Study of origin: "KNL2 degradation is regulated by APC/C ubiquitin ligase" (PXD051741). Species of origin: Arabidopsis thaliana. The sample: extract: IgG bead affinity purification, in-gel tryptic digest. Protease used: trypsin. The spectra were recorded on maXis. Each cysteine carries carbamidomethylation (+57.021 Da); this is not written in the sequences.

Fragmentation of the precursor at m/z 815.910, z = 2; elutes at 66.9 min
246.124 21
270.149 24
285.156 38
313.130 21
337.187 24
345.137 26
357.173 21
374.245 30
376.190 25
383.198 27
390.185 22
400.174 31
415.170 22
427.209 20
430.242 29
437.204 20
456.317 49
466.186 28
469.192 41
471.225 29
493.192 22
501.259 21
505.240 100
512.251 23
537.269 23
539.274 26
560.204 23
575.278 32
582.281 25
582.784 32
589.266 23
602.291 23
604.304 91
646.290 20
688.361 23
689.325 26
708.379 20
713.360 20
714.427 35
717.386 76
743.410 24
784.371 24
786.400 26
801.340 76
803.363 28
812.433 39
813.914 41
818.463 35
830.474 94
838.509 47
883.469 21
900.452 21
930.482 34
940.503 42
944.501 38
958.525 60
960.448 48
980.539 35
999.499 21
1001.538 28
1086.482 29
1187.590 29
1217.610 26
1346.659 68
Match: (ac)-LEDCLQLLVESNR (85%)
Modifications: acetylation on the N-terminus; Residues the ladder does not order: L1-E2, S11-R13
Labelled peaks: y3 at 376.190 | b3 at 400.174 | y4 at 505.240 | b4 at 560.204 | y5 at 604.304 | y6 at 717.386 | b6 at 801.340 | y7 at 830.474 | y8-H2O at 940.503 | y8 at 958.525 | y11 at 1346.659